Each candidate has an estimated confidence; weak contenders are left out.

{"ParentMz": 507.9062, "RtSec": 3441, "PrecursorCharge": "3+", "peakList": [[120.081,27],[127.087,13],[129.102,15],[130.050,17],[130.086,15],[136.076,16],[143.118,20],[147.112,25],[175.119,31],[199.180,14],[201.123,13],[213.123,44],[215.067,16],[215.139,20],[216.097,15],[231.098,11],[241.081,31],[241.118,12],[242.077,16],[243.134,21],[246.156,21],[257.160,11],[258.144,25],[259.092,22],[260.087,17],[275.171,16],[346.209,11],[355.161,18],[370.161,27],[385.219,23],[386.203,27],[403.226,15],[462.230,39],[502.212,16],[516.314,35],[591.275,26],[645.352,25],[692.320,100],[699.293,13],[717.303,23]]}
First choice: [+57.0215]-DSLENTLTESEAR - 0.65; alternatively D[+57.0215]SLENTLTESEAR - 0.05
These differ only in where the modification sits.
Measured neutral mass: 1520.697 Da
Ion assignments (top candidate): 175.119 y1 | 242.077 b2-18 | 246.156 y2 | 260.087 b2 | 355.161 b3-18 | 462.230 y4 | 502.212 b4 | 591.275 y5 | 692.320 y6 | 699.293 b6-18 | 717.303 b6

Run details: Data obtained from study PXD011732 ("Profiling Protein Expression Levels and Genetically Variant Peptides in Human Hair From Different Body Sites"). The biological material was derived from Homo sapiens. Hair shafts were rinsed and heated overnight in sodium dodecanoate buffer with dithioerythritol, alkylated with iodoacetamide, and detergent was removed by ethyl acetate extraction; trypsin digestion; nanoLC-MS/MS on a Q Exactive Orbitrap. Digested with trypsin. How were the spectra acquired? On Q Exactive, using HCD.